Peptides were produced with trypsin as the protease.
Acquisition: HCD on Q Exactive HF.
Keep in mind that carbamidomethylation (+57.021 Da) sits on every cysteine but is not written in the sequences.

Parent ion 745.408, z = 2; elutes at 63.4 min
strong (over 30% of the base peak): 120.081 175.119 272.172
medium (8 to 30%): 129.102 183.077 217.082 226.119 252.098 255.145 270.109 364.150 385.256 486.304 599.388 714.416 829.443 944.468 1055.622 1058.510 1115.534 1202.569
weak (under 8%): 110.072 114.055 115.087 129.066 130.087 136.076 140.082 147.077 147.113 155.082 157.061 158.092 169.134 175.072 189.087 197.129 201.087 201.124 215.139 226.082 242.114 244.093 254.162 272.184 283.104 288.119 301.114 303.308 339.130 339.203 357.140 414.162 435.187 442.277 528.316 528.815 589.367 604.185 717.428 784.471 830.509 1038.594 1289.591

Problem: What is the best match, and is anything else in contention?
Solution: TDFAPQLQSLNKK [almost certain]

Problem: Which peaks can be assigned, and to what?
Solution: Imm-F (120.081); y1-H2O (129.102); y1-NH3 (130.087); y1 (147.113); a2 (189.087); b2 (217.082); b3 (364.150); b4 (435.187); y9++ (528.316); y9++ isotope (528.815); y5 (589.367); y6 (717.428); y7 (830.509); y9-NH3 (1038.594); y9 (1055.622)

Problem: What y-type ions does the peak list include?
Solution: y1, y5, y6, y7 and y9.

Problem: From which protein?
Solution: Serine hydrolase BPHL (Bphl, Q8R164), residues 75 to 87.

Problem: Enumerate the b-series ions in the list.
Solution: b2, b3 and b4.